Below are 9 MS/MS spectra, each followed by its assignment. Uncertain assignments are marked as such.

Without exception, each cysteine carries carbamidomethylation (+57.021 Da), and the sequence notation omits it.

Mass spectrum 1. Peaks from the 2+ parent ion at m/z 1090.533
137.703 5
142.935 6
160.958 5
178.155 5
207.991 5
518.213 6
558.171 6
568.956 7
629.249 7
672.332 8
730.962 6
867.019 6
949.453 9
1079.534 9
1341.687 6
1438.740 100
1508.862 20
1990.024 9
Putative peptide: DGVGDGQIPYVHSHEVTEIK - 60% / other - 40%
What each peak is:
mz,ion
1079.534,y9
1341.687,y11
1438.740,y12
629.249,b7
1990.024,y18-H2O

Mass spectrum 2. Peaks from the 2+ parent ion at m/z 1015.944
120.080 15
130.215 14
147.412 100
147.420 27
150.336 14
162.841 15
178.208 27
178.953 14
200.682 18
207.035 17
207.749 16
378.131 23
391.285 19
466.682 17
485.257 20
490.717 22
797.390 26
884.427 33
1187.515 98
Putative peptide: (pyro)-QLFDDELGDMSPSQFYR - 90%
Mods: cyclisation to pyroglutamate on the N-terminus; Chemical formula: C90H127N21O31S; Matched intensity: 40%; Protein match: Uncharacterized protein LOC113500711 (LOC113500711, A0A7E5W9S7); Residues whose order the peaks leave open: Q1-L7, G8-M10, P12-Q14, F15-R17
What each peak is:
mz,ion
485.257,y3
797.390,y6
884.427,y7
1187.515,y10
378.131,FDD internal
120.080,imm. F

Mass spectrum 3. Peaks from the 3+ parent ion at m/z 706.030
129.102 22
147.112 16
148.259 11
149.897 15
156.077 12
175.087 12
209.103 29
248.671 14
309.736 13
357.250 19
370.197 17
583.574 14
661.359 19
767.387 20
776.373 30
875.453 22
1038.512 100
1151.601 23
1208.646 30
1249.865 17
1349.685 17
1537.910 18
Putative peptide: HAGKEPFPTIYVDAKEEGK - 90%
Mods: none; Chemical formula: C96H146N24O30; Matched intensity: 61%; Protein match: Asparagine--tRNA ligase, cytoplasmic (LOC113503013, A0A7E5WIQ6); Residues whose order the peaks leave open: H1-A2, G3-F7, P8-T9, A14-G18
What each peak is:
mz,ion
147.112,y1
661.359,y6
776.373,y7
875.453,y8
1038.512,y9
1151.601,y10
1349.685,y12
209.103,b2
767.387,b7
129.102,y1-H2O

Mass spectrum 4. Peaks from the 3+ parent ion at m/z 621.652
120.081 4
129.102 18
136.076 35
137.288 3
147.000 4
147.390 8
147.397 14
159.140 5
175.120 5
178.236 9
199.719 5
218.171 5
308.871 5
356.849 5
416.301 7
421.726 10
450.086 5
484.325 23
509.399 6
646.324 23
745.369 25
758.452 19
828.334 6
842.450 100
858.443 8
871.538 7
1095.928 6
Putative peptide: IGM(ox)DALQIYPVSQANAR - 90%
Mods: oxidation on M3; Chemical formula: C80H131N23O26S; Matched intensity: 56%; Residues whose order the peaks leave open: I1-Q7, P10-V11, S12-A16
What each peak is:
mz,ion
175.120,y1
646.324,y6
842.450,y8
421.726,y8^2
745.369,b7
858.443,b8
136.076,imm. Y

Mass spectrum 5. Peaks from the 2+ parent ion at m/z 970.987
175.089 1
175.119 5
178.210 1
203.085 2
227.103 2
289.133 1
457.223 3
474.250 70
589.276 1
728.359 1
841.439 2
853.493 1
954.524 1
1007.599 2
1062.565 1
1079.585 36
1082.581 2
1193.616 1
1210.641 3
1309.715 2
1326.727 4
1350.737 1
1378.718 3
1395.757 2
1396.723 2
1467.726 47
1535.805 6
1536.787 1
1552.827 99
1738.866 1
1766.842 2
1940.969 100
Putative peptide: AMADPEVQQILRDPAMR - 90%
Mods: none; Chemical formula: C81H137N25O26S2; Matched intensity: 87%; Residues whose order the peaks leave open: A1-M2, A3-D4, P5-E6, V7-R12, P14-M16
What each peak is:
mz,ion
175.119,y1
474.250,y4
589.276,y5
1326.727,y11
1552.827,y13
203.085,b2
1467.726,b13
1766.842,b16
289.133,y2-NH3
457.223,y4-NH3
841.439,y7-NH3
954.524,y8-NH3
1082.581,y9-NH3
1210.641,y10-NH3
1309.715,y11-NH3
1535.805,y13-NH3
175.089,a2
1738.866,a16
1940.969,precursor
227.103,PE internal

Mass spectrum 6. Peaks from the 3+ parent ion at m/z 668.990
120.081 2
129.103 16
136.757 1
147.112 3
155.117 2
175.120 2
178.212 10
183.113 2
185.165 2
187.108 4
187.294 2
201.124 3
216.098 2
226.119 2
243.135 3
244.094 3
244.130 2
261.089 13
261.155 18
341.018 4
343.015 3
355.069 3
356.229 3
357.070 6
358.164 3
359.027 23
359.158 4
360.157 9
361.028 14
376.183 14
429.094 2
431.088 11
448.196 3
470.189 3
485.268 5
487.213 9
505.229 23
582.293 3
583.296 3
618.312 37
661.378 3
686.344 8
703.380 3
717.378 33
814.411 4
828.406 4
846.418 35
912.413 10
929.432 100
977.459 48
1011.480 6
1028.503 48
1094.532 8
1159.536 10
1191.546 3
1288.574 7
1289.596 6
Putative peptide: KLNENSQDVMEVLEDNK - 99%
Mods: none; Chemical formula: C82H137N23O33S; Matched intensity: 79%; Protein match: Interaptin-like (LOC113497557, A0A7E5VX85); Residues whose order the peaks leave open: K1-N3, N5-S6
What each peak is:
mz,ion
147.112,y1
261.155,y2
376.183,y3
505.229,y4
618.312,y5
717.378,y6
846.418,y7
977.459,y8
1191.546,y10
356.229,b3
485.268,b4
243.135,b4^2
686.344,b6
814.411,b7
929.432,b8
1028.503,b9
1159.536,b10
1288.574,b11
129.103,y1-H2O
244.130,y2-NH3
359.158,y3-NH3
487.213,y4-H2O
828.406,y7-H2O
582.293,b5-NH3
912.413,b8-NH3
1011.480,b9-NH3
216.098,SQ internal
244.094,NE internal
261.089,ME internal
360.157,VME internal

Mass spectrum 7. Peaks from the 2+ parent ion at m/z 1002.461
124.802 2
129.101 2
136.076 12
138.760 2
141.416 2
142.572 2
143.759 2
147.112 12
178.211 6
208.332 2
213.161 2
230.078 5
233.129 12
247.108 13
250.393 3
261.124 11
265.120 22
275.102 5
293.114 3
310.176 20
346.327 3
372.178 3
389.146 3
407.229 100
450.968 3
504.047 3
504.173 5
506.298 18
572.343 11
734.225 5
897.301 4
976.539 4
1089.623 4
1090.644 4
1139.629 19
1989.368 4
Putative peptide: EYNDDDYLEEIVVPYK - 90%
Mods: none; Chemical formula: C91H130N18O33; Matched intensity: 76%; Protein match: ATP-dependent RNA helicase (LOC113494392, A0A7E5VJX9); Residues whose order the peaks leave open: E1-Y2, N3-Y7, E9-V12
What each peak is:
mz,ion
147.112,y1
310.176,y2
407.229,y3
506.298,y4
976.539,y8
1089.623,y9
293.114,b2
129.101,y1-H2O
275.102,b2-H2O
389.146,b3-H2O
504.173,b4-H2O
734.225,b6-H2O
897.301,b7-H2O
265.120,a2
213.161,IV internal
230.078,ND internal
233.129,PY-CO internal
261.124,PY internal
372.178,LEE internal
136.076,imm. Y

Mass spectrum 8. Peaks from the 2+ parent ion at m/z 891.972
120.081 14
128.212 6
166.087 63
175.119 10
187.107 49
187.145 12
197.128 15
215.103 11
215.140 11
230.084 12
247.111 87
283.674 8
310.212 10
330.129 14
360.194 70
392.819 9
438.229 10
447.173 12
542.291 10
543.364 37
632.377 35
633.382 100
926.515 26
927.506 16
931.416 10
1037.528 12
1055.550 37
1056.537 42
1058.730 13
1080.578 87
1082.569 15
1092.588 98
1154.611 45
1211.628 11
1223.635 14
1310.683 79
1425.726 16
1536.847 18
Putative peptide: VM(ox)LISMPTLETLYQK - 90%
Mods: oxidation on M2; Chemical formula: C80H135N17O24S2; Matched intensity: 34%; Protein match: Cell division cycle and apoptosis regulator protein 1-like (LOC113500549, A0A7E5W9M1); Residues whose order the peaks leave open: V1-M2, P7-L12, Y13-K15
What each peak is:
mz,ion
438.229,y3
1092.588,y9
1223.635,y10
1310.683,y11
1536.847,y13
247.111,b2
360.194,b3
542.291,b5-H2O

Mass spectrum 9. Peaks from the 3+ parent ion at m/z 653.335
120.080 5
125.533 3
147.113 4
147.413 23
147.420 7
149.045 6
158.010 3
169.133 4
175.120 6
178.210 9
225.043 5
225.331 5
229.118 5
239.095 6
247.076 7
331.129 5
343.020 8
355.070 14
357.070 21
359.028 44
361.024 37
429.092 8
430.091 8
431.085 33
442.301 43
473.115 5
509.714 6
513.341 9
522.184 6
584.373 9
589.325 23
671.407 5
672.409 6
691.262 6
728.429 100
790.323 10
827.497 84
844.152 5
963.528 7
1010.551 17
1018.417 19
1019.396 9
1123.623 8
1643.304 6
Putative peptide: MDSVEEVNNIVGSAAPVVK - 99%
Mods: none; Chemical formula: C83H140N22O30S; Matched intensity: 46%; Protein match: Uncharacterized protein LOC113503390 (LOC113503390, A0A7E5WL96); Residues whose order the peaks leave open: M1-D2, S3-E6, P16-V18
What each peak is:
mz,ion
147.113,y1
442.301,y4
513.341,y5
584.373,y6
671.407,y7
728.429,y8
827.497,y9
247.076,b2
691.262,b6
790.323,b7
1018.417,b9
229.118,VE internal

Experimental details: Species listed for the study: Spodoptera frugiperda and Trichoplusia ni. The proteins had been digested by trypsin. Processing: isotope clusters collapsed and converted to charge 1; other peaks left as measured.